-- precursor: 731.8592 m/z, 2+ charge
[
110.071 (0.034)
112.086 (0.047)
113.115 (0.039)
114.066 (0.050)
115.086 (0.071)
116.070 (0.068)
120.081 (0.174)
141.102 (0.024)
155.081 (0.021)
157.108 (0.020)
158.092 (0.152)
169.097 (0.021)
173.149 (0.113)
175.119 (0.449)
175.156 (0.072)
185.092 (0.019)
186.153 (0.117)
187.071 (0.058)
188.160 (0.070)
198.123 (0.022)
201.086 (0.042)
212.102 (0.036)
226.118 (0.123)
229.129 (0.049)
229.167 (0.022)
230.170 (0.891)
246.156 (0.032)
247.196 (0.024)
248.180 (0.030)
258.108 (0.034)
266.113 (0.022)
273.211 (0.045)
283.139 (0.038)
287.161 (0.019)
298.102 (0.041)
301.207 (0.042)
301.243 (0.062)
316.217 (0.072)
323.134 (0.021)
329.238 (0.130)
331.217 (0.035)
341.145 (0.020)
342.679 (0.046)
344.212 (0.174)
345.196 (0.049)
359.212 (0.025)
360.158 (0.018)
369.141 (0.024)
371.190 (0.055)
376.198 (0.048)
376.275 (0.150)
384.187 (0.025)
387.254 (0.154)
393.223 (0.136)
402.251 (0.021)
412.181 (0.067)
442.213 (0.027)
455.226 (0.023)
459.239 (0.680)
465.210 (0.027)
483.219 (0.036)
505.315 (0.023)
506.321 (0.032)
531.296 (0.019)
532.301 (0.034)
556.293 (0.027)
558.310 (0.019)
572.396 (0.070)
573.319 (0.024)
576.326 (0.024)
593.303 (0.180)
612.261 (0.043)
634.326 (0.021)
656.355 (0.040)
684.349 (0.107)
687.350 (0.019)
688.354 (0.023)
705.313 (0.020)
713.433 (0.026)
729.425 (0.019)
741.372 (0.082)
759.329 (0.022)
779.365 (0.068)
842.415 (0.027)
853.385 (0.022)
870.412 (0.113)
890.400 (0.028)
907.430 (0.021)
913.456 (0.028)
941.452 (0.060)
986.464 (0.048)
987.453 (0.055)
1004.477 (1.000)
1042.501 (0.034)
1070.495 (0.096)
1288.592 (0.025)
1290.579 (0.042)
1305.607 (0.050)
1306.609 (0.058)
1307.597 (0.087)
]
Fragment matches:
| m/z | ion |
|---|---|
| 175.119 | y1 |
| 246.156 | y2 |
| 393.223 | y3 |
| 593.303 | y5 |
| 779.365 | y7 |
| 907.430 | y8 |
| 1004.477 | y9 |
| 344.212 | b1 |
| 459.239 | b2 |
| 556.293 | b3 |
| 684.349 | b4 |
| 741.372 | b5 |
| 870.412 | b6 |
| 941.452 | b7 |
| 1070.495 | b8 |
| 1288.592 | b10 |
| 157.108 | y1-H2O |
| 158.092 | y1-NH3 |
| 229.129 | y2-NH3 |
| 376.198 | y3-NH3 |
| 705.313 | y6-NH3 |
| 890.400 | y8-NH3 |
| 986.464 | y9-H2O |
| 987.453 | y9-NH3 |
| 442.213 | b2-NH3 |
| 853.385 | b6-NH3 |
| 316.217 | a1 |
| 656.355 | a4 |
| 842.415 | a6 |
| 913.456 | a7 |
| 1042.501 | a8 |
| 187.071 | int(GE) |
| 198.123 | int(PQ-CO) |
| 201.086 | int(EA) |
| 226.118 | int(PQ) |
| 258.108 | int(GEA) |
| 283.139 | int(PQG) |
| 341.145 | int(DPQ) |
| 412.181 | int(PQGE) |
| 483.219 | int(PQGEA) |
| 612.261 | int(PQGEAE) |
| 112.086 | immonium R-NH3 |
| 120.081 | immonium F |
| 230.170 | whole tag |
Assignment: (tmt)-NDPQGEAEFAR
Estimated confidence: very high, 99%
PTMs: a TMT 6/10/11-plex tag on the N-terminus; Monoisotopic mass: 1461.7051 Da; Matched intensity: 69%; Cleavages seen: 10 of 10; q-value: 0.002; Source protein: Alpha-actinin-1 (ACTN1, P12814); Position in protein: 784-794; Measured neutral mass: 1461.704 Da; Residues the ladder does not order: none

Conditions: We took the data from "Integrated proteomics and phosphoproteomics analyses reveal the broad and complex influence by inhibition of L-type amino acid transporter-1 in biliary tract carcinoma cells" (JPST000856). The sample derives from Homo sapiens. Sample conditions: strain: HuCCT1; material: biliary tract cancer cells; extract: whole proteome. Peptides were generated by digestion with trypsin. Instrument | Q Exactive.